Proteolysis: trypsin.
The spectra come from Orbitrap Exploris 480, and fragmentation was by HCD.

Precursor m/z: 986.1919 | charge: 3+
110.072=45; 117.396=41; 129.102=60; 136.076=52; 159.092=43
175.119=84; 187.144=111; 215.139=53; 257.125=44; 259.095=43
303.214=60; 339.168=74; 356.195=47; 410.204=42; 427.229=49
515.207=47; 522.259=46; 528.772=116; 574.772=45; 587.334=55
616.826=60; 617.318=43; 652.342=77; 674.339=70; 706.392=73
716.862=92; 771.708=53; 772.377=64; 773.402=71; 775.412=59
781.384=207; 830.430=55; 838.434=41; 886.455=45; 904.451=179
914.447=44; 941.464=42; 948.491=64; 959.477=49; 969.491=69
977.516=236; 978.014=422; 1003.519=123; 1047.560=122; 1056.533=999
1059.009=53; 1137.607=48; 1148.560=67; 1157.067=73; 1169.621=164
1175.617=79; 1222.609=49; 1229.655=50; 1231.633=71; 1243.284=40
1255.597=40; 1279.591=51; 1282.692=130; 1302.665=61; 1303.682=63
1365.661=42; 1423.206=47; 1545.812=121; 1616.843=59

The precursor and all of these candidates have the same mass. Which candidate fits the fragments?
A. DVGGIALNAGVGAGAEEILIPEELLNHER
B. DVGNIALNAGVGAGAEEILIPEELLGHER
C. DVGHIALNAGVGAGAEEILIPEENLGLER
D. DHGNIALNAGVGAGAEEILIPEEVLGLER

The answer is C. Looking at matched b and y ions, we get 1 for A, 4 for B, 17 for C and 1 for D.

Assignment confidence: 90%
Fragment ions: 110.07 [H immonium] | 175.12 [y1] | 257.13 [int(GAGA)] | 259.10 [int(EE)] | 356.20 [int(LNAG)] | 522.26 [b5] | 528.77 [y9++] | 616.83 [b14++] | 652.34 [b15++] | 706.39 [b7] | 716.86 [b16++] | 772.38 [b17-H2O++] | 781.38 [b17++] | 830.43 [y7] | 941.46 [y8-H2O] | 948.49 [b10] | 959.48 [y8] | 1047.56 [b11] | 1056.53 [y9] | 1169.62 [y10] | 1175.62 [b13] | 1282.69 [y11] | 1303.68 [b15]